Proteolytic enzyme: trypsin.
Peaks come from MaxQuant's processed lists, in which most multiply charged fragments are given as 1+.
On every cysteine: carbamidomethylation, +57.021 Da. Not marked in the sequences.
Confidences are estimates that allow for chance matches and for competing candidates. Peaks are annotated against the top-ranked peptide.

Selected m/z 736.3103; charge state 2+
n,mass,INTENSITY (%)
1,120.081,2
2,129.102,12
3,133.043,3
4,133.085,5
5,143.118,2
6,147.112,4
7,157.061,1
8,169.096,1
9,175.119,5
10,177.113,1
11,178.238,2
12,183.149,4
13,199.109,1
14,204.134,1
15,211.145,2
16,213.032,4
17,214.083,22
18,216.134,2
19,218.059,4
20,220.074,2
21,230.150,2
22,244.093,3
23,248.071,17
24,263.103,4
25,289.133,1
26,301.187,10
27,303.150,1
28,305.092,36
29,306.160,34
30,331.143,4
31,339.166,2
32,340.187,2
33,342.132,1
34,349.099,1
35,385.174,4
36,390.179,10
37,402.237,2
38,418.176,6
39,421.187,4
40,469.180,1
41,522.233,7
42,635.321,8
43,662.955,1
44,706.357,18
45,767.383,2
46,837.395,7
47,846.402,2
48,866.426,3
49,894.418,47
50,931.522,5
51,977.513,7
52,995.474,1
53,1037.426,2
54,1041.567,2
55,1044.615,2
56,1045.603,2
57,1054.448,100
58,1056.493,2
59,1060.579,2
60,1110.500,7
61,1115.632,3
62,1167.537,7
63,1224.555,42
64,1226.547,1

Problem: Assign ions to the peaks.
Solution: y1+ (175.119), y2+ (306.160), y3+ (421.187), y4+ (522.233), y5+ (635.321), y6+ (706.357), y7+ (837.395), y8+ (894.418), y9+ (1054.448), y10+ (1167.537), y11+ (1224.555), b2+ (248.071), b3+ (305.092), b4+ (418.176), y2-NH3+ (289.133), y9-NH3+ (1037.426), a2+ (220.074), a4+ (390.179), int CG (218.059), int CGI (331.143), int CGM (349.099), immonium C(cam) (133.043)

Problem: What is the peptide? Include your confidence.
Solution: SCGICGMALTDMR 99%

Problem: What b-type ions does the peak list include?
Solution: b2, b3 and b4.

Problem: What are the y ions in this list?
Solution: y1, y2, y3, y4, y5, y6, y7, y8, y9, y10 and y11.

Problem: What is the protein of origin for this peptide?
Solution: E3 ubiquitin-protein ligase (LOC113494342, A0A7E5VJS4, Trichoplusia ni), residues 120 to 132.